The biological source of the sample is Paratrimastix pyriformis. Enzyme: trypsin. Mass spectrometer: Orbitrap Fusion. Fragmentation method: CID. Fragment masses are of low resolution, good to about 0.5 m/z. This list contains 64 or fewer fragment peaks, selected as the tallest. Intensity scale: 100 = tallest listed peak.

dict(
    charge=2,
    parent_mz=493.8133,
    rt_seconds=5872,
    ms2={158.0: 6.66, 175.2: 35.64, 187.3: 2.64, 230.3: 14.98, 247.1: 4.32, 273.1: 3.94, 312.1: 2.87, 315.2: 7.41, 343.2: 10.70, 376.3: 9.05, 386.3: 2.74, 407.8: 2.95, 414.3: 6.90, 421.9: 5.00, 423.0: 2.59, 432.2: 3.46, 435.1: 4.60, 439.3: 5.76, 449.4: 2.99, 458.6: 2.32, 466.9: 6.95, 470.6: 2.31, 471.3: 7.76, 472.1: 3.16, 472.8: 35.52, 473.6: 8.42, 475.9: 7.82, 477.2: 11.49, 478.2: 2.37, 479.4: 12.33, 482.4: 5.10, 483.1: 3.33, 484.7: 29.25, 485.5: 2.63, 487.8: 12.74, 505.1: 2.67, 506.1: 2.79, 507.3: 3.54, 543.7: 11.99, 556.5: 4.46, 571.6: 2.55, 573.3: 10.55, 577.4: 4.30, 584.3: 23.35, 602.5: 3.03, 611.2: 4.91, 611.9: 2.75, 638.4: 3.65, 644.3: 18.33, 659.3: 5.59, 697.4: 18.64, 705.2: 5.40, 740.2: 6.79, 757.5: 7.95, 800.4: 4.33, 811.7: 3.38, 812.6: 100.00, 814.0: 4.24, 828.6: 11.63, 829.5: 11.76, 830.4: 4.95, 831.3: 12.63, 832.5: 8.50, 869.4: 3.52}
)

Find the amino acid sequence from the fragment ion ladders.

The 2+ precursor at m/z 493.8133 corresponds to a neutral mass of 985.612 Da.

y ladder, starting at 19.018 for water plus a proton, read from the C-terminus:
y1 175.2: +156.2 = R
y ion 573.3: +398.1 = a gap (residues unknown)
y ion 644.3: +71.0 = A
How far from the last y ion to MH+? 342.3 = L/I with the terminal +229.16

Reading the b ions from the N-terminus, with a proton (1.007) as the start:
b1 343.2: +342.2 = L/I with the terminal +229.16
b2 414.3: +71.1 = A
b3 471.3: +57.0 = G
b4 584.3: +113.0 = L/I
b5 697.4: +113.1 = L/I
b6 812.6: +115.2 = D
Subtracting water and the last b ion from MH+: 156.0 = R

The spectrum is assigned to (tmt)-LAGLLDR, calculated mass 985.612 Da. The mass differences alone cannot distinguish L from I.

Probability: 98%
Peak annotations: y1-NH3 = 158.0 | y1 = 175.2 | y2-NH3 = 273.1 | a1 = 315.2 | b1 = 343.2 | b2 = 414.3 | b3 = 471.3 | b3 isotope = 472.1 | parent-H2O 2+ = 484.7 | y5 = 573.3 | b4 = 584.3 | y6 = 644.3 | b5 = 697.4 | b6 = 812.6